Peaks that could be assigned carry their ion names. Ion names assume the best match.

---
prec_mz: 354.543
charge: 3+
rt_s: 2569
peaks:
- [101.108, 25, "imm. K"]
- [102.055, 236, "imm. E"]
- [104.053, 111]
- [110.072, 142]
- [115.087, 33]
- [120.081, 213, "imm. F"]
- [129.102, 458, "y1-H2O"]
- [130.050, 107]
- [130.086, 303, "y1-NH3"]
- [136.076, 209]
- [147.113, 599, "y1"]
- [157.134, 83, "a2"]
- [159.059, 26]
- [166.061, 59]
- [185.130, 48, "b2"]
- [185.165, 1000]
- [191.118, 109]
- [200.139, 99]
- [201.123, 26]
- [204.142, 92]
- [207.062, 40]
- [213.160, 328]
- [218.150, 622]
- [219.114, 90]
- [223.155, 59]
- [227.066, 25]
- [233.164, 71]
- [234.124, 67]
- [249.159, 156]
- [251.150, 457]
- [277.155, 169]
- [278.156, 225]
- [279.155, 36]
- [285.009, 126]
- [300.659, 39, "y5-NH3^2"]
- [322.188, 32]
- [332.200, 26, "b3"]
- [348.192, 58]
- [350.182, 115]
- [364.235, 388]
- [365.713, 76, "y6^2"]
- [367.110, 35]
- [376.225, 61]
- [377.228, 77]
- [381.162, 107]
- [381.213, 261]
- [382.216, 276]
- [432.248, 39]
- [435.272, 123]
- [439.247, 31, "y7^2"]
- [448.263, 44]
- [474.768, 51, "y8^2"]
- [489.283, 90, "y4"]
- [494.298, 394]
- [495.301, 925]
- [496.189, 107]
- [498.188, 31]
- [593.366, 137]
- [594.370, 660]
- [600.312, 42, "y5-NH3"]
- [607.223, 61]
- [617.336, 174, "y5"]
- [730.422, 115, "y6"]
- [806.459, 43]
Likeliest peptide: IAFLQGERK
Posterior probability: 99%
Other possibilities: none in contention
PTMs: none; Elemental formula: C48H80N14O13; Monoisotopic mass: 1060.6029 Da; Share of listed intensity explained: 24%; Bond coverage: 6 of 8

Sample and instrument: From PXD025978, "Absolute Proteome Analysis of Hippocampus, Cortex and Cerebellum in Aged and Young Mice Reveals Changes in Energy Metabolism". Sampled organism(s): Mus musculus. Sample details: strain: C57BL/10J; extract: SDS lysate, MED FASP LysC and trypsin digest. The enzyme used for digestion was trypsin. Which instrument and fragmentation? Q Exactive HF and HCD.